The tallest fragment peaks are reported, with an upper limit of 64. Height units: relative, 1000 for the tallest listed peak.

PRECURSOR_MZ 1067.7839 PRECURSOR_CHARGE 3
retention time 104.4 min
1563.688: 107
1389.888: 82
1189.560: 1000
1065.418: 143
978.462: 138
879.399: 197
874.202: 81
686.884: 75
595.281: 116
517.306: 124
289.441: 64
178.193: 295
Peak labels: 517.306 [y_5], 595.281 [y_11++], 879.399 [y_8], 978.462 [y_9], 1189.560 [y_11], 1563.688 [y_14]
Top hit: AESQC[Carbamidomethyl]LC[Carbamidomethyl]PSGWAGAYC[Carbamidomethyl]DVPNVSC[Carbamidomethyl]DIAASR
Posterior probability: 0.60
Other possibilities: something else [0.40]

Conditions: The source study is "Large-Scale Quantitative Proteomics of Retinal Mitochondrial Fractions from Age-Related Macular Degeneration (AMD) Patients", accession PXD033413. Source species: Homo sapiens. Recorded for this sample: material: retinal pigment epithelium, organelle-enriched fraction; clinical group: early AMD (Minnesota Grading System stage 2). The proteins underwent trypsin digestion. For these measurements the instrument was Orbitrap Fusion Lumos.